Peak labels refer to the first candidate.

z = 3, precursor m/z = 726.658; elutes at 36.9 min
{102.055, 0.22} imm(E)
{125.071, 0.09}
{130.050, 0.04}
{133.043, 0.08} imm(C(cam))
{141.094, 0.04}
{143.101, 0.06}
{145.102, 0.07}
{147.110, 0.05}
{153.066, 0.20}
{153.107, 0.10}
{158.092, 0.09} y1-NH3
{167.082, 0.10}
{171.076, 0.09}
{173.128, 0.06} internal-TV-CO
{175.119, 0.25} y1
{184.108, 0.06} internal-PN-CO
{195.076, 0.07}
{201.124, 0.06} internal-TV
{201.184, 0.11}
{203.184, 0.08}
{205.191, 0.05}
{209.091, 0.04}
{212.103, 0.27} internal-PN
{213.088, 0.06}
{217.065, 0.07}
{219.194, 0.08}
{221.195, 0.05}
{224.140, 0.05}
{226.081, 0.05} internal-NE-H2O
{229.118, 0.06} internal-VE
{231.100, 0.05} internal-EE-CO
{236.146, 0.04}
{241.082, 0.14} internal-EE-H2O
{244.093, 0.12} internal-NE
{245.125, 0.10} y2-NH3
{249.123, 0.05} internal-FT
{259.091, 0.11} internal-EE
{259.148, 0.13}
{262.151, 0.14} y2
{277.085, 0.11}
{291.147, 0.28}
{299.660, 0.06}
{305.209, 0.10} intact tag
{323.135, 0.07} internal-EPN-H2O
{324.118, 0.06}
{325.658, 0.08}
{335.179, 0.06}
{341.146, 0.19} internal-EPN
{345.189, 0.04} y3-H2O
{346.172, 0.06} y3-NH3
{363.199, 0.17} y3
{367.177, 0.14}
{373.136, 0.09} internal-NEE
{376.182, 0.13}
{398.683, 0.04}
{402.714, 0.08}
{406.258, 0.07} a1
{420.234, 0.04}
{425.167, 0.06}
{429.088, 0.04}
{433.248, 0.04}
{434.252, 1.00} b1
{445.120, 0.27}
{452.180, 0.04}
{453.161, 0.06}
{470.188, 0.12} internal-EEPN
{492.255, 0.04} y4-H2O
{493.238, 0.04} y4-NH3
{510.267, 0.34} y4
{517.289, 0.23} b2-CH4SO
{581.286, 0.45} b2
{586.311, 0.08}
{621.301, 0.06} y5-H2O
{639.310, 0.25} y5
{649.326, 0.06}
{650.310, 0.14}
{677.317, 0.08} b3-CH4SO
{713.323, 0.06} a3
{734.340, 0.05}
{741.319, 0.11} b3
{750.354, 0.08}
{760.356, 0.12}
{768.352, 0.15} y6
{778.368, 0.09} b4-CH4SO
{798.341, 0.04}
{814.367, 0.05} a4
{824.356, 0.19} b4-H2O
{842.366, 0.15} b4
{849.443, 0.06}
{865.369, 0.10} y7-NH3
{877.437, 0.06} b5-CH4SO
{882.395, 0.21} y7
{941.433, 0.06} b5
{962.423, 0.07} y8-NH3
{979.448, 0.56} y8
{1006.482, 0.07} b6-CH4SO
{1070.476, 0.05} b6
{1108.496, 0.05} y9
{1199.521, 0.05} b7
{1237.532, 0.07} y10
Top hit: [iTRAQ8plex]-EM[Oxidation]C[Carbamidomethyl]TVEEPNEEFTSR 99%
Mods: an iTRAQ 8-plex tag on the N-terminus, oxidation on M2 and carbamidomethylation on C3 | Elemental formula: C82[13C]7H140N23[15N]O35S2 | Calculated monoisotopic mass: 2176.9560 Da

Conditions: The sample under study is from Rattus rattus. Experimental condition: material: INS-1E insulinoma cells; strain: INS-1E. Protein digestion was performed with trypsin. Note that the data were acquired on LTQ Orbitrap Velos with HCD fragmentation.